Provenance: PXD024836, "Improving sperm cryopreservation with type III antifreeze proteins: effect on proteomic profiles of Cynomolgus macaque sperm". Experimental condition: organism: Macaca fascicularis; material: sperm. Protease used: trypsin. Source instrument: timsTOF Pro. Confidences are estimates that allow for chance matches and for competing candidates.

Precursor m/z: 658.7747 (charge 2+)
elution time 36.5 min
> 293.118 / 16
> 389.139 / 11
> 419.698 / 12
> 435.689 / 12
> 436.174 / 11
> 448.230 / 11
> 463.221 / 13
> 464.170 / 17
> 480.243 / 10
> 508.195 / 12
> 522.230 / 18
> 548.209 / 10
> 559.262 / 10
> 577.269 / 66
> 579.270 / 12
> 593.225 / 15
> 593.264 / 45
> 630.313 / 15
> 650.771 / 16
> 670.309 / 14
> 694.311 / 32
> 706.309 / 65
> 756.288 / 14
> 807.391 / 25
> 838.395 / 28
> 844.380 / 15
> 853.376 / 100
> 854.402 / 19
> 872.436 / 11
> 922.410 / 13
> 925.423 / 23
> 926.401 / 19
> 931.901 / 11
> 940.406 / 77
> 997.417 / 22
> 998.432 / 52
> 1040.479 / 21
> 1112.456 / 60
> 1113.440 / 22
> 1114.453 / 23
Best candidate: GFDGSFEELC[Carbamidomethyl]R
Confidence: 0.99
Formula: C56H81N15O20S
Mass error: -11.7 ppm
Share of listed intensity explained: 45%
Bonds covered: 7 of 10
Observed mass: 1315.535 Da
Ions assigned:
a5	436.174
y3	448.230
b5	464.170
y4-H2O	559.262
y4	577.269
b6-H2O	593.225
y5	706.309
y6	853.376
y7	940.406
y8	997.417
y9	1112.456
Another precursor seems to contribute: IASEMAHEAVELTAAEM[Oxidation]R, 3+, precursor 658.97. Ions: y4 522.230, y5 593.264, y6 694.311, y7 807.391